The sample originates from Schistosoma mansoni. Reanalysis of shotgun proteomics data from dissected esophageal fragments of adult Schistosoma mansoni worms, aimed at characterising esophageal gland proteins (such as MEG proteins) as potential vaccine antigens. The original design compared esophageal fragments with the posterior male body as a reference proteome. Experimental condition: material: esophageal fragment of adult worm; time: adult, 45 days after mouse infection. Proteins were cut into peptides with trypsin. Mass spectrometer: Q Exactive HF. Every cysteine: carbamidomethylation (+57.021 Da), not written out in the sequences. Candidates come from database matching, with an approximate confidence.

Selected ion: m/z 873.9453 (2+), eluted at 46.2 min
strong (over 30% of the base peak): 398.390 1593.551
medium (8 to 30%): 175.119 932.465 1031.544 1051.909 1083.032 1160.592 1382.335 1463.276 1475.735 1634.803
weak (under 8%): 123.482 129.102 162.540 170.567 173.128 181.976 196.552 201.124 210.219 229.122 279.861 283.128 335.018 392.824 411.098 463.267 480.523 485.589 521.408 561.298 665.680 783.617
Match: SAISDIEVDKQELSGR 90%
Formula: C72H123N21O29 | Calculated mass: 1745.8796 Da | Cleavages seen: 6 of 15 | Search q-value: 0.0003 | Species: Schistosoma mansoni
Fragment matches: {"y1": 175.12, "y5": 561.30, "y8": 932.47, "y9": 1031.54, "y10": 1160.59, "y13": 1475.74}